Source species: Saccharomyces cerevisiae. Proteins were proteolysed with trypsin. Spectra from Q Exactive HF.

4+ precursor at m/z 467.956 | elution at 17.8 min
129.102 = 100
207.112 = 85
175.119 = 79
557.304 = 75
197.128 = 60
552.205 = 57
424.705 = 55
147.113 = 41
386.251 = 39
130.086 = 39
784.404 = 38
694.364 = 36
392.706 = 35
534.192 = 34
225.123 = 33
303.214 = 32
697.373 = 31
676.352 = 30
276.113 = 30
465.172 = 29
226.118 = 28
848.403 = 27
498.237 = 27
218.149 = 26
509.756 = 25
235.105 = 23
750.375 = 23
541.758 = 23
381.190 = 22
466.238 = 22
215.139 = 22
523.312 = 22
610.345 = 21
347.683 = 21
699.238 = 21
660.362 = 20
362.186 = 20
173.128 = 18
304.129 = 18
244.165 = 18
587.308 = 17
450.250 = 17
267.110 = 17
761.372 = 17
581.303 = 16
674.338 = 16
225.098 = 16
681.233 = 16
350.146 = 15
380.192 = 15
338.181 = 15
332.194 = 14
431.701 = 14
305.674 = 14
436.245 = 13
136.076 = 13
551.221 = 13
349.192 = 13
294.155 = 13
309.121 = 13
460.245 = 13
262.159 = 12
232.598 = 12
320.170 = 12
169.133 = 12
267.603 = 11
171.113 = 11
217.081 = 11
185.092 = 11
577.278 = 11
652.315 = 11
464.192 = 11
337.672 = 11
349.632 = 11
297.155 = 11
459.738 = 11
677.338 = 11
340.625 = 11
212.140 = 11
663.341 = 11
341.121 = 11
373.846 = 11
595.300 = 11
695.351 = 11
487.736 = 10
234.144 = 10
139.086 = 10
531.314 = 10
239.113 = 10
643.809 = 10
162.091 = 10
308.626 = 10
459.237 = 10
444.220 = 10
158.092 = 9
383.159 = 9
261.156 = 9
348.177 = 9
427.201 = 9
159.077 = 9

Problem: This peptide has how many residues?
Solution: Length: 16 residues.

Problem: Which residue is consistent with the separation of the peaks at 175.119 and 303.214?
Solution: Measured gap 128.095 versus residue mass 128.095: a match to lysine (K).

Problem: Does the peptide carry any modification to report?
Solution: Yes. Modification(s): oxidation on M6 and oxidation on M14.

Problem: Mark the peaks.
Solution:
175.119: y1 +R
303.214: y2 +K
450.250: y3 +M[+15.9949]
587.308: y4 +H
294.155: y4²⁺
674.338: y5 +S
337.672: y5²⁺
761.372: y6 +S
381.190: y6²⁺
848.403: y7 +S
424.705: y7²⁺
498.237: y8²⁺ +F
541.758: y9²⁺ +S
577.278: y10²⁺ +A
158.092: y1-NH3
386.251: y3-CH4SO
523.312: y4-CH4SO
262.159: y4-CH4SO²⁺
610.345: y5-CH4SO
305.674: y5-CH4SO²⁺
697.373: y6-CH4SO
349.192: y6-CH4SO²⁺
784.404: y7-CH4SO
392.706: y7-CH4SO²⁺
466.238: y8-CH4SO²⁺
509.756: y9-CH4SO²⁺
350.146: b3-NH3
464.192: b4-H2O
465.172: b4-NH3
232.598: b4-H2O²⁺
551.221: b5-H2O
552.205: b5-NH3
276.113: b5-H2O²⁺
699.238: b6-NH3
349.632: b6-H2O²⁺

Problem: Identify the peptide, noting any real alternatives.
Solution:
  QTHDSM[+15.9949]ASFSSSHM[+15.9949]KR [99%]

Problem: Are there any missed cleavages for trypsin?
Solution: Missed sites: 1, after K15.

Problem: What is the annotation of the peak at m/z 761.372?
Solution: At m/z 761.372: y6, corresponding to the last 6 residues (SSHMKR), charge 1+.